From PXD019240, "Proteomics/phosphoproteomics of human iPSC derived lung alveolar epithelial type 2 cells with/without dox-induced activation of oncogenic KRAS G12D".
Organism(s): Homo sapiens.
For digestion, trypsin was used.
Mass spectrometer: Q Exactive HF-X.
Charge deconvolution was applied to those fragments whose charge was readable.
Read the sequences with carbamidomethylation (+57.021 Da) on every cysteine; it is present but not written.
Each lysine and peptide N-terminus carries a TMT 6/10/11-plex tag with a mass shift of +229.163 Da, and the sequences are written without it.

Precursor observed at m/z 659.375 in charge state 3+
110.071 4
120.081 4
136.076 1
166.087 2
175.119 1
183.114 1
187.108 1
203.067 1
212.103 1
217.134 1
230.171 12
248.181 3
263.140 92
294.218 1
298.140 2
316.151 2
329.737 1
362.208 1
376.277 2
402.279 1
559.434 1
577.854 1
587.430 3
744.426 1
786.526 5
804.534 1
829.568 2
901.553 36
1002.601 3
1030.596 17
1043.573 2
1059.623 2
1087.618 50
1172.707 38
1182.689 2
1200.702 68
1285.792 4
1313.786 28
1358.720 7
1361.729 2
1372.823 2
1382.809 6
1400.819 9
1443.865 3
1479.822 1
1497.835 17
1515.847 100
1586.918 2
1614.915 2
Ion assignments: y1 166.09 | y2 263.14 | y3 362.21 | b1 587.43 | b1^2 294.22 | b2^2 329.74 | b3 786.53 | b4 901.55 | b5 1030.60 | b6 1087.62 | b7 1200.70 | b8 1313.79 | b9 1400.82 | b10 1515.85 | b11 1614.92 | b7-18 1182.69 | b9-18 1382.81 | b10-18 1497.84 | a1 559.43 | a5 1002.60 | a6 1059.62 | a7 1172.71 | a8 1285.79 | a9 1372.82 | a11 1586.92 | internal SD 203.07 | internal LSD-18 298.14 | internal LSD 316.15 | imm F 120.08 | whole tag 230.17
Candidate: KAQDEGLLSDVVPF
Reliability: 99%
Modifications: only the fixed ones | Calculated mass: 1975.1032 Da | Explained intensity: 93% | Cleavages seen: 13 of 13 | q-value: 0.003 | Protein's organism: Homo sapiens | Precursor neutral mass: 1975.103 Da | Termini: one end was not made by the enzyme | Order not shown by the fragments: none